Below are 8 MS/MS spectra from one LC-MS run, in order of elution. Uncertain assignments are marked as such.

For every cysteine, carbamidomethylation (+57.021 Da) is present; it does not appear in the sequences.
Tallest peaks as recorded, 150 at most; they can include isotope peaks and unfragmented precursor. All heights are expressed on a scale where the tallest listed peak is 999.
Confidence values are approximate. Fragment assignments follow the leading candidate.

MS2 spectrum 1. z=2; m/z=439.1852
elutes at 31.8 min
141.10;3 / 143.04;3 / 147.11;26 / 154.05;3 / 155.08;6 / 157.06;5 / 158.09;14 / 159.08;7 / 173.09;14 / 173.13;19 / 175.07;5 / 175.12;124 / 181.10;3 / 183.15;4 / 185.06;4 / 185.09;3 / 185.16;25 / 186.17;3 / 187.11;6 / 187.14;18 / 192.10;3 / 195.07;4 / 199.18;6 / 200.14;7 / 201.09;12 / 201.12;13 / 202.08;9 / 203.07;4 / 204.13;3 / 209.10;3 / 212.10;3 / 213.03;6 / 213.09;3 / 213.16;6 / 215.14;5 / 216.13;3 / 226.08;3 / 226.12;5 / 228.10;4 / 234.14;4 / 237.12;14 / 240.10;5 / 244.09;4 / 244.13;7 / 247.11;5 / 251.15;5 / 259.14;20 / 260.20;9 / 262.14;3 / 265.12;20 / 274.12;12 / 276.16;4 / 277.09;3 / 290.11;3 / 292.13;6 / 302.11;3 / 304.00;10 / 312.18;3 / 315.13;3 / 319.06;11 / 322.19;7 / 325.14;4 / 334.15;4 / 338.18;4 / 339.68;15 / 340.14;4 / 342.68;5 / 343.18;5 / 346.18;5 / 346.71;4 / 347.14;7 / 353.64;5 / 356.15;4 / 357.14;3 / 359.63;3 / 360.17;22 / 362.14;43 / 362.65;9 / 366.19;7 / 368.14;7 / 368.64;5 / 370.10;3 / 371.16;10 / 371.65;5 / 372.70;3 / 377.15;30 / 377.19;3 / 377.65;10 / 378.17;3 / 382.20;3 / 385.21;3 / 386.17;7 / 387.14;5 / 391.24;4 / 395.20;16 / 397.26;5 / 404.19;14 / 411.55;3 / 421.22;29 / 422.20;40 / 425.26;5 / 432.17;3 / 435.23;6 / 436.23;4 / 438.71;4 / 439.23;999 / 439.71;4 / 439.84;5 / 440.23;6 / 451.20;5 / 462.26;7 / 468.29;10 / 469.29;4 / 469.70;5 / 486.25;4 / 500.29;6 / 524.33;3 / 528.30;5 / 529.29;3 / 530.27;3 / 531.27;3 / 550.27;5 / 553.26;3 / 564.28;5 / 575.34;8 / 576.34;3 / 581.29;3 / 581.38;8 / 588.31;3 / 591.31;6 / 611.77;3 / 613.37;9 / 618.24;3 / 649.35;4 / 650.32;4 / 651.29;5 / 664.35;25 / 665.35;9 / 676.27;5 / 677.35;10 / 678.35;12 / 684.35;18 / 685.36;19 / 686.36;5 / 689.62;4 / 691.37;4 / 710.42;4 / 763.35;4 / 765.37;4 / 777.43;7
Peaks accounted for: -
ID: not identified
Observed mass: 876.356 Da

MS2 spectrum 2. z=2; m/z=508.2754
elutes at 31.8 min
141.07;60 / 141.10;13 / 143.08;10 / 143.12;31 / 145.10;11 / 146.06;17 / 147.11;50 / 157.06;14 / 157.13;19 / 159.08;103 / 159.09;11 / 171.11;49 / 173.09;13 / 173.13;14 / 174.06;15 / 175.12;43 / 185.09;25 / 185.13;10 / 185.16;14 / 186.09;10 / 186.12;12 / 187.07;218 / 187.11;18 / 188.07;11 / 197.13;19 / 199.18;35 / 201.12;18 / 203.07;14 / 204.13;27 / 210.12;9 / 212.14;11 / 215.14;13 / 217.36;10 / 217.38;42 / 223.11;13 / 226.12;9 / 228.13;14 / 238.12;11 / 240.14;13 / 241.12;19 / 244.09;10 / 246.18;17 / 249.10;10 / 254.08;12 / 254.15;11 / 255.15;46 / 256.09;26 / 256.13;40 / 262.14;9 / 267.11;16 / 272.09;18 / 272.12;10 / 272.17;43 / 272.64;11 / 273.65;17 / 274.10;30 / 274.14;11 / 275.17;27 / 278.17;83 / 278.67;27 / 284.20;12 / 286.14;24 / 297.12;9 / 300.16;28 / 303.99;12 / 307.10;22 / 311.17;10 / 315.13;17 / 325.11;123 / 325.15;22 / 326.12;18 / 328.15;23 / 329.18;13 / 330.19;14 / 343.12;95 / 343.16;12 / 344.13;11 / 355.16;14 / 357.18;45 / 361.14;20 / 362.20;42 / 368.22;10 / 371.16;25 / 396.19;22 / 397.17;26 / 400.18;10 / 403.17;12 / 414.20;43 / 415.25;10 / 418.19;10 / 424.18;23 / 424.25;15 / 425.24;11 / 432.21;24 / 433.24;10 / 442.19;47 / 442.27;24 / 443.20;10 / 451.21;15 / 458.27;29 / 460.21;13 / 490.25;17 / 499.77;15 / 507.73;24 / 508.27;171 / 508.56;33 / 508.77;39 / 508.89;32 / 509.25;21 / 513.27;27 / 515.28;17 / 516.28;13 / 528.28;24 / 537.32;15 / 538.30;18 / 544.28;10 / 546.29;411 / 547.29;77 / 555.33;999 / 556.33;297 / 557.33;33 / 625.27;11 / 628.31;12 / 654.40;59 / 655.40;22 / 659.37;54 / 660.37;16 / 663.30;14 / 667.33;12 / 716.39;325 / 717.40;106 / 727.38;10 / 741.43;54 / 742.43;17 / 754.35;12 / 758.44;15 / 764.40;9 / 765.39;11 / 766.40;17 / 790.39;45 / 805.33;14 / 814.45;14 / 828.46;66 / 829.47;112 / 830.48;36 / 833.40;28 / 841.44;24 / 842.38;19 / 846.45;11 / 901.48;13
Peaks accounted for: -
ID: no reliable match
Observed mass: 1014.536 Da
Part of the spectrum fits: ADSSVPSVPR, 2+, precursor 507.76. Ions: y(1) 175.12, b(2) 187.07, y(2) 272.17, b(3) 274.10, b(4) 361.14, y(4) 458.27, b(5) 460.21, y(5) 555.33, y(6) 654.40, y(7) 741.43, y(8) 828.46

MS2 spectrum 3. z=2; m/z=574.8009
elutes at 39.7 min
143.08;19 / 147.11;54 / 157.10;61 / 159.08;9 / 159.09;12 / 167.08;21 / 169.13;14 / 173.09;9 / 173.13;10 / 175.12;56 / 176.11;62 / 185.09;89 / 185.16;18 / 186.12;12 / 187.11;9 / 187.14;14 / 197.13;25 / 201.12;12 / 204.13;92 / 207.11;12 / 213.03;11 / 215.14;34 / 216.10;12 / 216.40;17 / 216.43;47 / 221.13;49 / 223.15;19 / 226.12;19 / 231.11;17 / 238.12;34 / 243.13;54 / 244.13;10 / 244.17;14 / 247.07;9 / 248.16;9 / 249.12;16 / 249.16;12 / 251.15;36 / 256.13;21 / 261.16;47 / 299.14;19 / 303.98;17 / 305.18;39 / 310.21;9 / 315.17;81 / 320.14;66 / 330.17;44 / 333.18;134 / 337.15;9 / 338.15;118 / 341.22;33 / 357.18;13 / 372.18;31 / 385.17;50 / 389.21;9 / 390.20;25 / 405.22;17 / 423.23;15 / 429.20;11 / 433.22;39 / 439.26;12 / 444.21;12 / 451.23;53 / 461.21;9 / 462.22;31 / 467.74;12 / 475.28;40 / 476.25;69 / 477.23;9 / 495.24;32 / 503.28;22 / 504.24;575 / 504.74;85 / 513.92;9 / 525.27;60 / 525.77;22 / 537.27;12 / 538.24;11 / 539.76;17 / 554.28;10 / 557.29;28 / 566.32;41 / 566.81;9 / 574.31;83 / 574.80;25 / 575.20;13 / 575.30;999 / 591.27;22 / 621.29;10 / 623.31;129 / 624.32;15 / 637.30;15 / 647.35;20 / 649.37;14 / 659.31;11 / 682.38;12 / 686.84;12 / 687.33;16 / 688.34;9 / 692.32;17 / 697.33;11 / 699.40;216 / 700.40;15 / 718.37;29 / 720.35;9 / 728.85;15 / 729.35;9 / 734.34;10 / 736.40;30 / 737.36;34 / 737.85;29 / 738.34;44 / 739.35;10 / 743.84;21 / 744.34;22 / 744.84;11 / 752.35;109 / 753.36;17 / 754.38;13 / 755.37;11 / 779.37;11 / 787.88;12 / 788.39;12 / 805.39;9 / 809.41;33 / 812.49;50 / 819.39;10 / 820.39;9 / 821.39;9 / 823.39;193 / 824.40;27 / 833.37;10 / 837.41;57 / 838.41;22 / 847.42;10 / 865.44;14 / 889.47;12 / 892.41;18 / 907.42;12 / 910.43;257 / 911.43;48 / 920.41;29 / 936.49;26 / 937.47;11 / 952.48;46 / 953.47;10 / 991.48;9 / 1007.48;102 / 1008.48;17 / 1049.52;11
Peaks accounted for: {"175.12": "y(1)", "649.37": "y(5)", "736.40": "y(6)", "865.44": "y(7)", "433.22": "y(7)++", "952.48": "y(8)", "1049.52": "y(9)", "525.27": "y(9)++", "197.13": "b(2)", "847.42": "y(7)-H2O", "467.74": "y(8)-H2O++", "169.13": "a(2)", "574.80": "parent++", "525.77": "y(9)++ M+1"}
ID: VPSESPITYR
Assignment confidence: fair
Close rivals: none
Observed mass: 1147.587 Da

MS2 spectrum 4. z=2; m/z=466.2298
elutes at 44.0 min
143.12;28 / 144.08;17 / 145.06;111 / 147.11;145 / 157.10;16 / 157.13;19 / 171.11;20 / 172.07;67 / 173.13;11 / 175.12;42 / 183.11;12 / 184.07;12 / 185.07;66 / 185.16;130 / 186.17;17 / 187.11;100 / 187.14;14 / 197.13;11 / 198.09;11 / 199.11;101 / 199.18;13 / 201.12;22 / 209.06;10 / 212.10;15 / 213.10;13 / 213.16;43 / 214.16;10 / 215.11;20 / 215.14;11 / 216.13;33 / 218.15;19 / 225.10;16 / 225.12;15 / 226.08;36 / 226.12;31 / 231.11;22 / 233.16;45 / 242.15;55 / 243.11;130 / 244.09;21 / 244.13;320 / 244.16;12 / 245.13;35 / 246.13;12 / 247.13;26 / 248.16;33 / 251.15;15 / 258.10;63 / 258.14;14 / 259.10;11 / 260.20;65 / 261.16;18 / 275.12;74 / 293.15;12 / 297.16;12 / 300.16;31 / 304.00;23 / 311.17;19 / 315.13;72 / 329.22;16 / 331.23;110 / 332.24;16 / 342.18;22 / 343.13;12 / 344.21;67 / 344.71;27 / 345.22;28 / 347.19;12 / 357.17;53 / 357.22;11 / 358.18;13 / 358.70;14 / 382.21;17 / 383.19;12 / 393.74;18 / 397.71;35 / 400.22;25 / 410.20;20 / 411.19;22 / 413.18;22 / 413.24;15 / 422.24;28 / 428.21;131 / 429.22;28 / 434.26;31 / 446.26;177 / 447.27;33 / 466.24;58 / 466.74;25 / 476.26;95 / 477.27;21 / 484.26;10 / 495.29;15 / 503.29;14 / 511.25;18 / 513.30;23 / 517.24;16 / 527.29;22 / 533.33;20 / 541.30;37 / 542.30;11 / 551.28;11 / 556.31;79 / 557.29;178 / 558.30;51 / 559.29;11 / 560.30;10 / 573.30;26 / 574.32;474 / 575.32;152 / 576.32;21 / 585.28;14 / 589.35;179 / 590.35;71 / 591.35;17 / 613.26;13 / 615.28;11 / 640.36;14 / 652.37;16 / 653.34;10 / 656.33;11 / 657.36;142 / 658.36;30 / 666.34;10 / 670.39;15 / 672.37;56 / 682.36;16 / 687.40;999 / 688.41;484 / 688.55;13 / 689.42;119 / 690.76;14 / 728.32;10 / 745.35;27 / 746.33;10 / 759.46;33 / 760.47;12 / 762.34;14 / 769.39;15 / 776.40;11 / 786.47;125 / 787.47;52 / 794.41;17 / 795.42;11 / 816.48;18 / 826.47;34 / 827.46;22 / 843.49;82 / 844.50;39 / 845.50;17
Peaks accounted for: -
ID: no peptide assigned
Observed mass: 930.445 Da

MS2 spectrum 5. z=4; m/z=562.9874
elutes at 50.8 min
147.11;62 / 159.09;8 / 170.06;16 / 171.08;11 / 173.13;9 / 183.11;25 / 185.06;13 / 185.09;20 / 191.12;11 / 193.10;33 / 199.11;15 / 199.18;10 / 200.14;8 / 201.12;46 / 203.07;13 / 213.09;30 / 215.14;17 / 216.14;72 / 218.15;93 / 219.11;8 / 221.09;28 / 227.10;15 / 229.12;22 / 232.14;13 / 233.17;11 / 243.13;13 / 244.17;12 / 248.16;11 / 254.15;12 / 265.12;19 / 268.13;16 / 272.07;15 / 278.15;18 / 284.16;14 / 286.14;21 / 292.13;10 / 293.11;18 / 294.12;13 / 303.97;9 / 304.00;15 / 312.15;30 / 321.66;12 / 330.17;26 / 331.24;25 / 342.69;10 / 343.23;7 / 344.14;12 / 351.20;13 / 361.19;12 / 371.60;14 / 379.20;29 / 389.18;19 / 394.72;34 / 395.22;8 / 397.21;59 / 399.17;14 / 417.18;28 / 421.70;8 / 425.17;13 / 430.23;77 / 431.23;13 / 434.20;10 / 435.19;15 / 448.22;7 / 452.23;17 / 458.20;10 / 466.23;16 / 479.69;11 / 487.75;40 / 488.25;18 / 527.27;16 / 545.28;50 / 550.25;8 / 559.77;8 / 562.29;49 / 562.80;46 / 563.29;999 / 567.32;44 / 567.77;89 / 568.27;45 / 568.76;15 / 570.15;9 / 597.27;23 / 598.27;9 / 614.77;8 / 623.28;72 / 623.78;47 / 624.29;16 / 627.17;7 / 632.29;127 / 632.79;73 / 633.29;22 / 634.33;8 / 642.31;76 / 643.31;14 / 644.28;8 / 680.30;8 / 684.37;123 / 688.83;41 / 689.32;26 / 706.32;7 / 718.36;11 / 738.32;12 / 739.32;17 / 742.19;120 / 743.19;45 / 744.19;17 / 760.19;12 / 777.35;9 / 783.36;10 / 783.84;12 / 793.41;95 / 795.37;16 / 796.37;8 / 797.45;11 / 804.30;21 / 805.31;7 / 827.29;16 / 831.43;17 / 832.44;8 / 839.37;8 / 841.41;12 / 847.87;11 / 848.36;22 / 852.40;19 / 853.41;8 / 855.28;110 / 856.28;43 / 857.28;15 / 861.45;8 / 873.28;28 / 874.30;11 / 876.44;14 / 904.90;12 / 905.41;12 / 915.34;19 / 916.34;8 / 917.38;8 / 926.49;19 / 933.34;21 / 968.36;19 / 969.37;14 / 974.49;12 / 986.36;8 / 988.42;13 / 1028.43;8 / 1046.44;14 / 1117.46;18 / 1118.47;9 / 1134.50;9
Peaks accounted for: -
ID: no confident match
Observed mass: 2247.920 Da

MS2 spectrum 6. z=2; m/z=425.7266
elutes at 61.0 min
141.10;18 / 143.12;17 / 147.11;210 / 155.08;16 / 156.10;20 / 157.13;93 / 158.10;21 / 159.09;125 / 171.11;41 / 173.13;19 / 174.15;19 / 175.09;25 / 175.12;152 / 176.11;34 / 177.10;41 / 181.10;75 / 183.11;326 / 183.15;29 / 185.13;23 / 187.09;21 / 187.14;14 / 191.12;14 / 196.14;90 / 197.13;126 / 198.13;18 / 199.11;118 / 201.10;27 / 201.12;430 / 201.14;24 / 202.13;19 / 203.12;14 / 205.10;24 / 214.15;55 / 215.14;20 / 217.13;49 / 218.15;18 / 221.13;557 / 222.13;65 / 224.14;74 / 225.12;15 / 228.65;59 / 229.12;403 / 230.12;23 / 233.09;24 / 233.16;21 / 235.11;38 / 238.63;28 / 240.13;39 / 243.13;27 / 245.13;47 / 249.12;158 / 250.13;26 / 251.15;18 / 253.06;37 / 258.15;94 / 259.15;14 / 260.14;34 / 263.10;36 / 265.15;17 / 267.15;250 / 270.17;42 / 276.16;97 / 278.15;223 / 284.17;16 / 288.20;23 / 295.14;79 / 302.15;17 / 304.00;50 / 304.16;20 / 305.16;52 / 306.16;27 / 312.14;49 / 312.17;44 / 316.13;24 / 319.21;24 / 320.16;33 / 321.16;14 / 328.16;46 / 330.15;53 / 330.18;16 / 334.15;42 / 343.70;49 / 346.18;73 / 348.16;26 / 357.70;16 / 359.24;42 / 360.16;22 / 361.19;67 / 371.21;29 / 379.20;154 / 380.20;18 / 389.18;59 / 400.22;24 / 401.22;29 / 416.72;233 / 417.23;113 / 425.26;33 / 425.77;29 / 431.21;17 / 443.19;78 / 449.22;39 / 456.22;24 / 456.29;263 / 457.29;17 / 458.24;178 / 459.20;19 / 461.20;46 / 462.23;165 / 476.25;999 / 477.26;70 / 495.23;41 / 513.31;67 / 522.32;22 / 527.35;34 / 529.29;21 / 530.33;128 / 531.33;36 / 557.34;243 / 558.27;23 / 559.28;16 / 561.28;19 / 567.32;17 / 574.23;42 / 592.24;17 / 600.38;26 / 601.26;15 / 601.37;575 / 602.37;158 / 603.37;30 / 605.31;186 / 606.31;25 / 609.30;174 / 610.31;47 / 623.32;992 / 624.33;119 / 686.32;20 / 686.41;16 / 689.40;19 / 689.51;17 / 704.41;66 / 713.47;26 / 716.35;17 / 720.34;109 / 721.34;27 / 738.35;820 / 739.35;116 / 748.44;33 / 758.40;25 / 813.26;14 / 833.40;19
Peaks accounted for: -
ID: no reliable match
Observed mass: 849.439 Da

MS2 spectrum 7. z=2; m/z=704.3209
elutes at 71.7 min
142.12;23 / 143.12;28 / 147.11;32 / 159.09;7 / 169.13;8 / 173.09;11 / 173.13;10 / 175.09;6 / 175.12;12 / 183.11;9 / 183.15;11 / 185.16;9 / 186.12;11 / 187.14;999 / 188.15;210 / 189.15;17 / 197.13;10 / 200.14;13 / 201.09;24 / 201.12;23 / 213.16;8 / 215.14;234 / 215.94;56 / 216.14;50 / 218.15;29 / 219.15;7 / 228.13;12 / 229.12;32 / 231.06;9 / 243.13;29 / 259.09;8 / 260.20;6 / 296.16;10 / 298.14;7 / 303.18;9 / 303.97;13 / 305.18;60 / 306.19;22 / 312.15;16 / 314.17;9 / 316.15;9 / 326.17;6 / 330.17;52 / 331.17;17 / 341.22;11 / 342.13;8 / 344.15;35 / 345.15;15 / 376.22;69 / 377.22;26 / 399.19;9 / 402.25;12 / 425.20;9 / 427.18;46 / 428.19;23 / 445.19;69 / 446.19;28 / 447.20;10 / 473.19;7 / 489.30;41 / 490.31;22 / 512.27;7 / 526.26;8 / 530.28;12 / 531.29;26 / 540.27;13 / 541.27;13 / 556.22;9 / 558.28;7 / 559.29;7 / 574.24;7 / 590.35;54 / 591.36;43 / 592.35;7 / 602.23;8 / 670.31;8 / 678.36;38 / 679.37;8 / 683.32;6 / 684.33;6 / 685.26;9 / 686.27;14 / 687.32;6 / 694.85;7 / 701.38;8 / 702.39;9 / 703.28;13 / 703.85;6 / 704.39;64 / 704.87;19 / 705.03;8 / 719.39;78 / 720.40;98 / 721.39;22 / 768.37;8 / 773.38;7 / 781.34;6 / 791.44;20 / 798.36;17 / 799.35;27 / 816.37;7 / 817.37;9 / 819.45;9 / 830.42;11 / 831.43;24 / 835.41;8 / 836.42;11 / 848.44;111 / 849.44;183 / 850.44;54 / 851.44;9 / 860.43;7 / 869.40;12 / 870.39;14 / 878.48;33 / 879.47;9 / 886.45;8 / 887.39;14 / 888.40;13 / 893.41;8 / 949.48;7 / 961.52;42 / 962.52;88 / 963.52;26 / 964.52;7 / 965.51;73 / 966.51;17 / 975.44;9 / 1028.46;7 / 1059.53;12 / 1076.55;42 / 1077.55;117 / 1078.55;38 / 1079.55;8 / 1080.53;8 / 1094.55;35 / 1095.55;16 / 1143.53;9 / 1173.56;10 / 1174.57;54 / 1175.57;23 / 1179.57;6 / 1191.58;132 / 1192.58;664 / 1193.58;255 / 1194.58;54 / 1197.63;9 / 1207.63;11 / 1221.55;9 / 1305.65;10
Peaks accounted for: -
ID: no peptide assigned
Observed mass: 1406.627 Da

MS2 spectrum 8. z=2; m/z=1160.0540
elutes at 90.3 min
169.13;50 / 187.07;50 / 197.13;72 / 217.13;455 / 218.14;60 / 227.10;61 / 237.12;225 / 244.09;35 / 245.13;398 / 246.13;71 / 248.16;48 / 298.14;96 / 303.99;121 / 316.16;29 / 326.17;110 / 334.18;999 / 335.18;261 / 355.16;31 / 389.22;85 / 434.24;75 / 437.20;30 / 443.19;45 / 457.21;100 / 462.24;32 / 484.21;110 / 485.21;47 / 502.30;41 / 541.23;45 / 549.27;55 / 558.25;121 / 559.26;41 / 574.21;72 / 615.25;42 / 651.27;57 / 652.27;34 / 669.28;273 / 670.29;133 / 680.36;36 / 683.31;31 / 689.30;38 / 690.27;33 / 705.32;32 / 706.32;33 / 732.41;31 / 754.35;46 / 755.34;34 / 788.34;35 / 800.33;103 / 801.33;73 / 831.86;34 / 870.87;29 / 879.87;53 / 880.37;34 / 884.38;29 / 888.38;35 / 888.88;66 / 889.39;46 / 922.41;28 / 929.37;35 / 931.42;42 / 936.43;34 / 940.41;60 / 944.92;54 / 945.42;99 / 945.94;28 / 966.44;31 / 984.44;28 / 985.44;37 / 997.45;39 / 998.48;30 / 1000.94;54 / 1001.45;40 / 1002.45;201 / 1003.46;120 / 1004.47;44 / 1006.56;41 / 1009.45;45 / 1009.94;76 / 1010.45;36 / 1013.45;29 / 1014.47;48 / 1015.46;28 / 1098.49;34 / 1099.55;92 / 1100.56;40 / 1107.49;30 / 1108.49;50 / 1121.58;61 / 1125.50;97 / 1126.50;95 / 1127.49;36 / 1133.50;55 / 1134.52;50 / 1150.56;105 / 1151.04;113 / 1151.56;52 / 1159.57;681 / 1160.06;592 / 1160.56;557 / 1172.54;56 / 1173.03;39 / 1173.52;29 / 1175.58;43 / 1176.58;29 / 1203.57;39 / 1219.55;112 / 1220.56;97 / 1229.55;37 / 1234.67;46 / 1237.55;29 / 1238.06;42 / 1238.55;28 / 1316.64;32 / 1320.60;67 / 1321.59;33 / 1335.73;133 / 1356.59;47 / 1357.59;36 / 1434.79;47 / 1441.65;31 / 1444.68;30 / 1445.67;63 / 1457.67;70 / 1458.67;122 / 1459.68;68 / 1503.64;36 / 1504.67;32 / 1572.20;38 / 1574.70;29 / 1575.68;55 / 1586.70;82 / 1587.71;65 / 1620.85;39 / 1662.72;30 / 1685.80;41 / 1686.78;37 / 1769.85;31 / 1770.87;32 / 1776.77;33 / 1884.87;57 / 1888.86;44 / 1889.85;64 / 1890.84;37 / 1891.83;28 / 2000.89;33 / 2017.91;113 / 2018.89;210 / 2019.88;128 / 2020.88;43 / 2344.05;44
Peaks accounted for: -
ID: unidentified
Observed mass: 2318.093 Da

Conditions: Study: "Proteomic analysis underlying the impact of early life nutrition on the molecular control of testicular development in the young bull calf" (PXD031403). The sample under study is from Bos taurus. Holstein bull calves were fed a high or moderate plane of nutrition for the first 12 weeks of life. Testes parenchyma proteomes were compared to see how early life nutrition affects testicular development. Testis tissue homogenized, digested with PreOmics iST kit; label-free DDA on Q Exactive HF-X with M-Class UPLC, C18 column, 85 min gradient. Recorded for this sample: material: testes parenchyma. The enzyme used for digestion was trypsin. The peptide ions were fragmented by HCD.